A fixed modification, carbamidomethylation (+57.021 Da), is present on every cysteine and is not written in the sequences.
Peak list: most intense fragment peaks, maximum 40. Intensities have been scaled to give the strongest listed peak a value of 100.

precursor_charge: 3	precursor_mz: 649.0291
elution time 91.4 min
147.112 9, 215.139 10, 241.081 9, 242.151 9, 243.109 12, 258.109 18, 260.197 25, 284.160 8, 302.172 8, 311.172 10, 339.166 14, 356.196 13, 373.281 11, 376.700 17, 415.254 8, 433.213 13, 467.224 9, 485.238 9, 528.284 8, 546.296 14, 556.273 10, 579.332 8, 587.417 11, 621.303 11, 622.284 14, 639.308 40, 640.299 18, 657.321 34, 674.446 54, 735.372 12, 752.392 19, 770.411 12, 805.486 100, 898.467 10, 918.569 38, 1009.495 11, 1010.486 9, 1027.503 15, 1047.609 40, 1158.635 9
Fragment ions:
y1+ +K: 147.112
y2+ +L: 260.197
y3+ +I: 373.281
y5+ +TL: 587.417
y6+ +S: 674.446
y7+ +M: 805.486
y8+ +I: 918.569
y9+ +E: 1047.609
b2+ +QN: 243.109
b3+ +I: 356.196
b4+ +E: 485.238
b5+ +A: 556.273
b6+ +T: 657.321
b7+ +L: 770.411
b8+ +Q: 898.467
b9+ +E: 1027.503
y10-NH3+: 1158.635
y10-H2O++: 579.332
b3-NH3+: 339.166
b4-H2O+: 467.224
b6-H2O+: 639.308
b6-NH3+: 640.299
b7-H2O+: 752.392
b9-H2O+: 1009.495
b9-NH3+: 1010.486
int. TL: 215.139
int. LQ: 242.151
int. QE: 258.109
int. STL-H2O: 284.160
int. STL: 302.172
int. STLI: 415.254
int. IMST: 433.213
Ranked matches: {"QNIEATLQEIMSTLILK": 0.99}
Formula: C85H149N21O28S; Calculated mass: 1944.0602 Da; Error: +2.7 ppm; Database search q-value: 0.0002; From protein: Lipid kinase, YegS/Rv2252/BmrU family (ANACAC_03444, B0MIJ0); Location: 22-38; Organism: Anaerostipes caccae; Residues whose order the peaks leave open: Q1-N2, T13-L14

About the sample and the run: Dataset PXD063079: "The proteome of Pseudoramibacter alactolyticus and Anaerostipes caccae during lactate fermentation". Species listed for the study: Anaerostipes caccae and Pseudoramibacter alactolyticus. Recorded for this sample: material: cells; time: mid-exponential phase. Protein digestion was performed with trypsin. Which instrument and fragmentation? Q Exactive and HCD.